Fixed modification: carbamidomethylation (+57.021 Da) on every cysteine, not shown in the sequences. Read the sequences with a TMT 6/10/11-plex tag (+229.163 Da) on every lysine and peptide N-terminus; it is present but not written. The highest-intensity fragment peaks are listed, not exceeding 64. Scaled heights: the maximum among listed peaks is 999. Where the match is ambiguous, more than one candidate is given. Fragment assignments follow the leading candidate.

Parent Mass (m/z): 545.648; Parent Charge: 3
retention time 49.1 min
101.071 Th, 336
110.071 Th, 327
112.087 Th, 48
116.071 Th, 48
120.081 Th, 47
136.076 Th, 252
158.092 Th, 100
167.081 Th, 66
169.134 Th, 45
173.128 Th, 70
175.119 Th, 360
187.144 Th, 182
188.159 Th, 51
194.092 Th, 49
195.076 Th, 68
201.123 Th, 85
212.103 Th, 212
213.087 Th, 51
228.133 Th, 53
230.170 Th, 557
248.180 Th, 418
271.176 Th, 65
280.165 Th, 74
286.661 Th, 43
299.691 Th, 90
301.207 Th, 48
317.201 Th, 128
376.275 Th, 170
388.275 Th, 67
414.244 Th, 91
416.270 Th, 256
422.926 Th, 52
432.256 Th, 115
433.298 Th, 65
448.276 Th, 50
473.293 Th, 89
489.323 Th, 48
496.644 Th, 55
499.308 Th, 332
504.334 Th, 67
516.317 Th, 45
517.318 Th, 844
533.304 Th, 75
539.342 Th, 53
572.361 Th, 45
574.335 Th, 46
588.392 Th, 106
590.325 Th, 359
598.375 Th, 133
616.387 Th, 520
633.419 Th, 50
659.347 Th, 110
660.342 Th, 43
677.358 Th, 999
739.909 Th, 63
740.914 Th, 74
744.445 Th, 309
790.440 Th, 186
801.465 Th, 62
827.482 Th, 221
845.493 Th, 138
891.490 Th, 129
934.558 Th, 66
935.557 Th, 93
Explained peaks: y7 (677.358), b3 (517.318), whole tag (230.170), b4 (616.387), y1 (175.119), y6 (590.325), immonium Q (101.071), b3-H2O (499.308), b5 (744.445), b2 (416.270), b6-H2O (827.482), y8 (790.440), b6 (845.493), b4-H2O (598.375), y9 (891.490), b1 (317.201), y4 (432.256), y7-H2O (659.347), a4 (588.392), y1-NH3 (158.092), y4-H2O (414.244), internal VT (201.123), y5 (533.304), internal VT-CO (173.128), a2 (388.275), y2-NH3 (271.176), internal VQ (228.133), a3 (489.323), immonium R-NH3 (112.087), y6-H2O^2+ (286.661)
ID: SVTVQTISGTGSLR
Estimated confidence: 0.99
Calculated mass: 1633.9202 Da | Share of listed intensity explained: 68% | From protein: Aspartate aminotransferase (GOT2, A0A669C215) | Order not fixed by the main ion series: G11-L13

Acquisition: The sample derives from Oreochromis niloticus niloticus. The sample: fraction: 10. The digestion used trypsin. The spectra come from Q Exactive, and fragmentation was by HCD.